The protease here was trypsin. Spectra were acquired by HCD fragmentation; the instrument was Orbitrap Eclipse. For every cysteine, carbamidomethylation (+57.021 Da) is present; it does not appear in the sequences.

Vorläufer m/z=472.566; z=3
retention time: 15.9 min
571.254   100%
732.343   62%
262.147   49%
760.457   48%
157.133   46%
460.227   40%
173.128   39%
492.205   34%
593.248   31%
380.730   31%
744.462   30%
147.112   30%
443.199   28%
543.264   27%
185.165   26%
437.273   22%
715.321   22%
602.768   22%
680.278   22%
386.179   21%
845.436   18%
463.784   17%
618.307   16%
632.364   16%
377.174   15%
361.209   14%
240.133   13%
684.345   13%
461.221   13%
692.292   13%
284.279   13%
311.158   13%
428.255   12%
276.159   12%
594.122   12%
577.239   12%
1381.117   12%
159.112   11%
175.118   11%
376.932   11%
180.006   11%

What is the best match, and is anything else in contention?
RGGDGQINEQVDK (prob. 99%)

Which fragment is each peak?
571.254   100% [b_6]
732.343   62% [y_6]
262.147   49% [unknown]
760.457   48% [unknown]
157.133   46% [unknown]
460.227   40% [unknown]
173.128   39% [unknown]
492.205   34% [unknown]
593.248   31% [unknown]
380.730   31% [unknown]
744.462   30% [unknown]
147.112   30% [y_1]
443.199   28% [b_5]
543.264   27% [a_6]
185.165   26% [unknown]
437.273   22% [unknown]
715.321   22% [y_6-NH3]
602.768   22% [unknown]
680.278   22% [unknown]
386.179   21% [b_4]
845.436   18% [y_7]
463.784   17% [unknown]
618.307   16% [y_5]
632.364   16% [unknown]
377.174   15% [unknown]
361.209   14% [y_3]
240.133   13% [unknown]
684.345   13% [b_7]
461.221   13% [unknown]
692.292   13% [unknown]
284.279   13% [unknown]
311.158   13% [unknown]
428.255   12% [unknown]
276.159   12% [unknown]
594.122   12% [unknown]
577.239   12% [unknown]
1381.117   12% [unknown]
159.112   11% [unknown]
175.118   11% [unknown]
376.932   11% [unknown]
180.006   11% [unknown]

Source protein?
Peroxisomal membrane protein PEX14 (Pex14, A0A8C2N3Q5), residues 354 to 366; it is shared, with other genes numbering 1.

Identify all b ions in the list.
b4, b5, b6 and b7.

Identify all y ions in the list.
y1, y3, y5, y6 and y7.